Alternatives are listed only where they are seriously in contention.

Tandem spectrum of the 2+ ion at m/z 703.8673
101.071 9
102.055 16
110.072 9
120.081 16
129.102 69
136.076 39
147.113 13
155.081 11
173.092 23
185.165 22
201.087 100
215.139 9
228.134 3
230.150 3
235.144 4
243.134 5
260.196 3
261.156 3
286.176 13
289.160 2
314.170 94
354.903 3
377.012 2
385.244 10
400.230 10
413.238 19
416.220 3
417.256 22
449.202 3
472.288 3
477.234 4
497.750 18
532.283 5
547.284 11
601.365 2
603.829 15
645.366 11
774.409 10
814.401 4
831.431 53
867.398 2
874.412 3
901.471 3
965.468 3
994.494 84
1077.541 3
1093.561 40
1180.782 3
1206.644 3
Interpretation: AEIVYGEIDRNK - 99%
Modifications: none | Calculated mass: 1405.7201 Da | Precursor mass error: -0.1 ppm | Matched intensity: 86% | Backbone bonds with an ion: 10 of 11 | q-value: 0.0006 | Precursor neutral mass: 1405.720 Da
Interpreted peaks:
101.071 9 n/a
102.055 16 imm. E
110.072 9 n/a
120.081 16 n/a
129.102 69 y1-H2O
136.076 39 imm. Y
147.113 13 y1
155.081 11 n/a
173.092 23 a2
185.165 22 n/a
201.087 100 b2
215.139 9 int. EI-CO
228.134 3 n/a
230.150 3 n/a
235.144 4 n/a
243.134 5 int. EI
260.196 3 n/a
261.156 3 y2
286.176 13 a3
289.160 2 n/a
314.170 94 b3
354.903 3 n/a
377.012 2 n/a
385.244 10 a4
400.230 10 y3-NH3
413.238 19 b4
416.220 3 y7^2+
417.256 22 y3
449.202 3 int. VYGE
472.288 3 n/a
477.234 4 n/a
497.750 18 y8^2+
532.283 5 y4
547.284 11 y9^2+
601.365 2 n/a
603.829 15 y10^2+
645.366 11 y5
774.409 10 y6
814.401 4 y7-NH3
831.431 53 y7
867.398 2 n/a
874.412 3 n/a
901.471 3 n/a
965.468 3 n/a
994.494 84 y8
1077.541 3 n/a
1093.561 40 y9
1180.782 3 n/a
1206.644 3 y10

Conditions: The peptides come from proteins digested with trypsin. These spectra were measured on Q Exactive HF.